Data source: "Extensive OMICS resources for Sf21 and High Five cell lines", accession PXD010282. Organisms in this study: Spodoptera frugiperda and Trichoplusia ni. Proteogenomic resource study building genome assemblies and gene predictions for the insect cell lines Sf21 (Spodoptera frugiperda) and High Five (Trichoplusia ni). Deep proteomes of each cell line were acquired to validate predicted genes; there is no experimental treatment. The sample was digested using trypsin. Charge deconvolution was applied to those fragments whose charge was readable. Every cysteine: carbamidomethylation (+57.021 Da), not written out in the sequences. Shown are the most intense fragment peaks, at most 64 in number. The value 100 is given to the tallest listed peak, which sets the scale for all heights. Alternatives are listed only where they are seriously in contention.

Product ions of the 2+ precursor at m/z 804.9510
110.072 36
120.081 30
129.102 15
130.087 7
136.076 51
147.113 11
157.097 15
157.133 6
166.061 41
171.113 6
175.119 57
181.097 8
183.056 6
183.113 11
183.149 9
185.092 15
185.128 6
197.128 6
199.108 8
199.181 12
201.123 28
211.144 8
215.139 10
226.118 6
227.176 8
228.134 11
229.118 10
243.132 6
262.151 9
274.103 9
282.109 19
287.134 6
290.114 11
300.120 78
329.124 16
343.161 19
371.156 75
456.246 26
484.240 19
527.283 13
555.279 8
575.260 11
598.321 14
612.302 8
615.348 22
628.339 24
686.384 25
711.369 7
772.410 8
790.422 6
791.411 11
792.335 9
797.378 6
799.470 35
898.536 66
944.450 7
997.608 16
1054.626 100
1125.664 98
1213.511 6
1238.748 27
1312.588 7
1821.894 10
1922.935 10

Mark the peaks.
175.12 → y(1)
615.35 → y(5)
686.38 → y(6)
799.47 → y(7)
898.54 → y(8)
997.61 → y(9)
1054.63 → y(10)
1125.66 → y(11)
1238.75 → y(12)
185.09 → b(2)
300.12 → b(3)
371.16 → b(4)
484.24 → b(5)
555.28 → b(6)
612.30 → b(7)
711.37 → b(8)
287.13 → y(2)-NH3
598.32 → y(5)-NH3
282.11 → b(3)-H2O
157.10 → a(2)
343.16 → a(4)
456.25 → a(5)
527.28 → a(6)
157.13 → internal-AL-CO
171.11 → internal-PT-CO
181.10 → internal-PT-H2O
185.13 → internal-AL
197.13 → internal-TL-H2O
199.11 → internal-PT
215.14 → internal-TL
228.13 → internal-AGV
243.13 → internal-LE
274.10 → internal-SDA

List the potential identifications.
PSDALAGVVLAPTLER
Assignment confidence: 0.99

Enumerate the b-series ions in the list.
b2, b3, b4, b5, b6, b7 and b8.

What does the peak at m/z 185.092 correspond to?
The ion b(2) accounts for m/z 185.092: the first 2 residues (PS), charge 1+.

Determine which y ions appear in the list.
y1, y5, y6, y7, y8, y9, y10, y11 and y12.